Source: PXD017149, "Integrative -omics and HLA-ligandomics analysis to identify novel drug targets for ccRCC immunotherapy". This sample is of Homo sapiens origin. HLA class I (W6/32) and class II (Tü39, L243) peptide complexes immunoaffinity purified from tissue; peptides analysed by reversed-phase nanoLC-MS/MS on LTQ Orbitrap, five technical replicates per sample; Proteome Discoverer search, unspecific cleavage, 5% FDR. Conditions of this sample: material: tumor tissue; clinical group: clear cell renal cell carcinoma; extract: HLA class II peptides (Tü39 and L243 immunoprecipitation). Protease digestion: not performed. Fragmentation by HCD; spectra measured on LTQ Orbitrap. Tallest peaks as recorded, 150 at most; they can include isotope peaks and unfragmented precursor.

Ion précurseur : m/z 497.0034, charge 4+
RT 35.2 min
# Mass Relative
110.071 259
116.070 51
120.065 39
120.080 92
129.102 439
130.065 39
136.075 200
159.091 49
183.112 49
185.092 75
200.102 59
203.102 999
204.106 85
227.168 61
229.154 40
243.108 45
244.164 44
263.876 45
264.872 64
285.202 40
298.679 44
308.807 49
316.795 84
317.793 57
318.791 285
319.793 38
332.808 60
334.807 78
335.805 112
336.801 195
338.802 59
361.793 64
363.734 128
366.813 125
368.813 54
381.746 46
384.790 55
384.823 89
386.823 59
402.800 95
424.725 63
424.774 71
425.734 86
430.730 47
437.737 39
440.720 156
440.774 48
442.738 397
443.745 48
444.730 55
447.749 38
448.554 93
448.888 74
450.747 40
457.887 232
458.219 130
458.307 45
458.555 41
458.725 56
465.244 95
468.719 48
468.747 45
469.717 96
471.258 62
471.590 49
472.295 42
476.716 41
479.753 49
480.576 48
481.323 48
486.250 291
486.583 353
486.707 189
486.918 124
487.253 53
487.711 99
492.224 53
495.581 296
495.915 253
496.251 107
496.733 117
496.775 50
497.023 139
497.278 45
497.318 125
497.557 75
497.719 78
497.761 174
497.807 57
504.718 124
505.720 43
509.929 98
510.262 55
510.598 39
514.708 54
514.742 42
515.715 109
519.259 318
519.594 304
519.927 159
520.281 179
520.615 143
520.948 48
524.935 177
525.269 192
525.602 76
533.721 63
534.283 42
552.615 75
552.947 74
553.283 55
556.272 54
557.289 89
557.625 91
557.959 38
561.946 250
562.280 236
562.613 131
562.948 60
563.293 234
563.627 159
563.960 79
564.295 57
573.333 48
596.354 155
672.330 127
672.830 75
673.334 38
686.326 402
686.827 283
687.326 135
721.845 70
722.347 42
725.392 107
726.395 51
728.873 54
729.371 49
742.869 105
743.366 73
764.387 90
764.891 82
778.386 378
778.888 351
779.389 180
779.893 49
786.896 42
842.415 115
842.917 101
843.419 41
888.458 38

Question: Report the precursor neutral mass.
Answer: 1983.984 Da, which is the difference m/z − 1.00728 multiplied by 4.

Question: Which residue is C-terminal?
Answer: S = serine.

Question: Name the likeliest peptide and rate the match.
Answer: RKPVDEYKDCHLAQVPS
ID confidence: 0.99

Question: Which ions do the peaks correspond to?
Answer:
110.071 → Imm-H
136.075 → Imm-Y
185.092 → y2-18
203.102 → y2
204.106 → y2 iso1
285.202 → b2
298.679 → b5^2+
444.730 → b7^2+
457.887 → b11^3+
458.219 → b11^3+ iso1
458.555 → b11^3+ iso2
476.716 → y9-17^2+
481.323 → b4
519.259 → b13^3+
519.594 → b13^3+ iso1
519.927 → b13^3+ iso2
557.289 → b9-18^2+
561.946 → b14^3+
562.280 → b14^3+ iso1
562.613 → b14^3+ iso2
562.948 → b14^3+ iso3
596.354 → b5
686.326 → b11^2+
686.827 → b11^2+ iso1
687.326 → b11^2+ iso2
725.392 → b6
726.395 → b6 iso1
742.869 → b12^2+
743.366 → b12^2+ iso1
778.386 → b13^2+
778.888 → b13^2+ iso1
779.389 → b13^2+ iso2
779.893 → b13^2+ iso3
842.415 → b14^2+
842.917 → b14^2+ iso1
843.419 → b14^2+ iso2
888.458 → b7